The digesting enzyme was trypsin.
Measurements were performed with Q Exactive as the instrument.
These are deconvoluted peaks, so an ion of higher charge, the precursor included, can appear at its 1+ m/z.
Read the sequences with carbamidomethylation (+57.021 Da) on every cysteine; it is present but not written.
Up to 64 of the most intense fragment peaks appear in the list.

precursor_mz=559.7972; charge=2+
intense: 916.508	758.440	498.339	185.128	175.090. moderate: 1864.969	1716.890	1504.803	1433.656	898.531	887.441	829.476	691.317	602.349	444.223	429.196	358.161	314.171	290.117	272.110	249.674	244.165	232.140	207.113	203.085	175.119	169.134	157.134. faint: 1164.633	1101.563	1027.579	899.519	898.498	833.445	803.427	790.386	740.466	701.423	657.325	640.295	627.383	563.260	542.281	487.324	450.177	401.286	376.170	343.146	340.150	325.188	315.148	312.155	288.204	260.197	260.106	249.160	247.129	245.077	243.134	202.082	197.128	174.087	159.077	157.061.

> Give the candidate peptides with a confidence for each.
1. AMSAGVDNLIK	0.99

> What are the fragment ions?
175.090 [a2]; 203.085 [b2]; 260.197 [y2]; 272.110 [b3-H2O]; 290.117 [b3]; 343.146 [b4-H2O]; 487.324 [y4]; 602.349 [y5]; 701.423 [y6]; 758.440 [y7]; 829.476 [y8]; 898.498 [y9-H2O]; 916.508 [y9]

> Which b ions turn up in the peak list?
b2 and b3.